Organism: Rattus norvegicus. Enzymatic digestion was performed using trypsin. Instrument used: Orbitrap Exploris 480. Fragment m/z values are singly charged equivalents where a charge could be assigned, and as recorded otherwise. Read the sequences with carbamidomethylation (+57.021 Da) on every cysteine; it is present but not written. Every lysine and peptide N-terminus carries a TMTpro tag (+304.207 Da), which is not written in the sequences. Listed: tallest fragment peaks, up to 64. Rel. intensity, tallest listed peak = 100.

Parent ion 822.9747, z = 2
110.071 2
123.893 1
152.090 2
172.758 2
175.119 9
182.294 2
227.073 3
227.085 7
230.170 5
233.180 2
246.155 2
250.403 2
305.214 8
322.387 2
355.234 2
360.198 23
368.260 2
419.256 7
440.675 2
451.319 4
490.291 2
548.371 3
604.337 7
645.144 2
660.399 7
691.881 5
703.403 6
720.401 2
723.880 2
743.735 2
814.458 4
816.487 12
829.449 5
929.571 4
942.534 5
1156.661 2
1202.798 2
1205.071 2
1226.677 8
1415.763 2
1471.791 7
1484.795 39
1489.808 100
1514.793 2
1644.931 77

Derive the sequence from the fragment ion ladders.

Precursor m/z = 822.9747, charge = 2+, neutral mass = 1643.935 Da.

The y series goes from the C-terminus, and its starting value is water plus a proton (19.018):
y1 175.119: +156.101 = R
y2 246.155: +71.036 = A
y3 360.198: +114.043 = N
y 829.449: +469.251 = a gap, not read here
y 942.534: +113.085 = L/I
y 1226.677: +284.143 = possibly F + H, or Q + R (order not shown)
Step from the final y ion to the whole peptide (MH+): 418.27 = N with the terminal +304.21

b series, N-terminal residue first, counted from a proton (1.007):
b1 419.256: +418.249 = N with the terminal +304.21
b2 490.291: +71.035 = A
b3 604.337: +114.046 = N
b4 703.403: +99.066 = V
b5 816.487: +113.084 = L/I
b6 929.571: +113.084 = L/I

Joining the ladders at b 929.571 and y 360.198: 356.18 = a gap, not read here

So far the sequence reads NANVLL[356.18]NAR, with masses in place of the unread parts. L stands for leucine or isoleucine, which have the same mass.

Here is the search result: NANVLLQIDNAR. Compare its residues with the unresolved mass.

The gap of 356.18 is QID, calculated 356.170.
The whole peptide comes to 1643.928 Da, against 1643.935 measured.

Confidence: 90%
Other contenders: NANVILQIDNAR (10%)
Peaks accounted for (best match): y1+ 175.12; y2+ 246.16; tag ion 305.21; internal LLQ 355.23; y3+ 360.20; b1+ 419.26; b2+ 490.29; b3+ 604.34; b4+ 703.40; parent-NH3++ 814.46; b5+ 816.49; y7+ 829.45; b6+ 929.57; y8+ 942.53; y11+ 1226.68; parent+ 1644.93